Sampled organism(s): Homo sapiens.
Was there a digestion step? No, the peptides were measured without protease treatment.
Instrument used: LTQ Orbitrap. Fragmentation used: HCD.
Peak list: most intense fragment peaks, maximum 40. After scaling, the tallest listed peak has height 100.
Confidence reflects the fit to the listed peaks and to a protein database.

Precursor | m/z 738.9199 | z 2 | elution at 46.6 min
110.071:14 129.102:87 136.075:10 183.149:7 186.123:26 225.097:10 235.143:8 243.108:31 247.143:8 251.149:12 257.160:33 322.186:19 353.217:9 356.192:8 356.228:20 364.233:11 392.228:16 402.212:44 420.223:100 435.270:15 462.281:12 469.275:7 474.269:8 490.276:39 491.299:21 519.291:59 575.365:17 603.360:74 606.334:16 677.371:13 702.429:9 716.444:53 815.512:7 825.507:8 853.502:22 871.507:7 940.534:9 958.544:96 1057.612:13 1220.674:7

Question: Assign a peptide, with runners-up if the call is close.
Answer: AGKYVPAIAHLIHS (confidence 99%)

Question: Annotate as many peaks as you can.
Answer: y2 243.108 | y3 356.192 | y4 469.275 | y5 606.334 | y6 677.371 | y9 958.544 | y10 1057.612 | y11 1220.674 | b3 257.160 | b4 420.223 | b5 519.291 | b9 871.507 | y2-H2O 225.097 | y9-H2O 940.534 | b4-H2O 402.212 | a4 392.228 | a5 491.299 | GK internal 186.123 | HL internal 251.149 | IAH internal 322.186 | PAIA internal 353.217 | HLI internal 364.233 | IAHL internal 435.270 | PAIAH internal 490.276 | PAIAHL internal 603.360 | imm. H 110.071 | imm. Y 136.075